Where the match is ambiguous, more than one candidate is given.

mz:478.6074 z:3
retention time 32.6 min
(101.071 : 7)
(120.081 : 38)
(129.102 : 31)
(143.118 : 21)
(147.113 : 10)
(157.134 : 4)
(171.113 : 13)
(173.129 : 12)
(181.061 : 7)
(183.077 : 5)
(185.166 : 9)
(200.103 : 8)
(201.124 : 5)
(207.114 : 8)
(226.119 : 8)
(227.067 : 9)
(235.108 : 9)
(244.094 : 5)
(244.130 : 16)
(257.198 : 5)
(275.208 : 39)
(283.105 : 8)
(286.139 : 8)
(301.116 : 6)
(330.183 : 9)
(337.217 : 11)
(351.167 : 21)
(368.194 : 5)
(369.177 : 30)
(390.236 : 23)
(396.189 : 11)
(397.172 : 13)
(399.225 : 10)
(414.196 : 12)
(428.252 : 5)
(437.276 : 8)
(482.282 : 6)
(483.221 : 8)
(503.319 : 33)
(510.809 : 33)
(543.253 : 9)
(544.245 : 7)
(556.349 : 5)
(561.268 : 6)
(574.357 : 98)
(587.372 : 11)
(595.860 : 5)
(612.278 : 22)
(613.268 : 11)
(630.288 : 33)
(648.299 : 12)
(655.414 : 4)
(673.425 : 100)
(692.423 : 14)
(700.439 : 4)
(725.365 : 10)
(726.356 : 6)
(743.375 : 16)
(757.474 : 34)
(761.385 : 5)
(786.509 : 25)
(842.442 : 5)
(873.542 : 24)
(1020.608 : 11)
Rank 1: QDGIFSIVALDKK
Certainty: very high
Theoretical neutral mass: 1432.7926 Da
Backbone bonds with an ion: 11 of 12
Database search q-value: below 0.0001
Protein match: Conserved hypothetical archaeal protein (MMP0409, Q6M062)
Residues: 164-176
Organism: Methanococcus maripaludis
Neutral mass: 1432.800 Da
Residues whose order the peaks leave open: Q1-D2
Fragment annotation: a1 = 101.071, imm. F = 120.081, y1-H2O = 129.102, internal GI-CO = 143.118, y1 = 147.113, internal GI = 171.113, internal SI-CO = 173.129, internal SI = 201.124, internal FS-CO = 207.114, b2-NH3 = 227.067, internal FS = 235.108, b2 = 244.094, internal DK = 244.130, y2-H2O = 257.198, y2 = 275.208, b3-H2O = 283.105, internal DGI = 286.139, b3 = 301.116, y6(2+) = 337.217, y3 = 390.236, b4-H2O = 396.189, b4-NH3 = 397.172, internal VALD = 399.225, b4 = 414.196, internal ALDK = 428.252, y8(2+) = 437.276, y4 = 503.319, y9(2+) = 510.809, b5-H2O = 543.253, b5-NH3 = 544.245, y5-H2O = 556.349, b5 = 561.268, y5 = 574.357, y11(2+) = 595.860, b6-H2O = 630.288, b6 = 648.299, y6-H2O = 655.414, y6 = 673.425, b7-H2O = 743.375, b7 = 761.385, y7 = 786.509, b8-H2O = 842.442, y8 = 873.542, y9 = 1020.608

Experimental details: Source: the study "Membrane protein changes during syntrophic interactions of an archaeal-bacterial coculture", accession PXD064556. Organisms in this study: Nitratidesulfovibrio vulgaris str. Hildenborough and Methanococcus maripaludis S2. Sample conditions: treatment: monoculture; material: whole cells; medium: CCMA medium, anaerobic, 37 °C; time: stationary phase. Cleavage enzyme: trypsin. Recorded with HCD fragmentation (instrument: Orbitrap Exploris 480).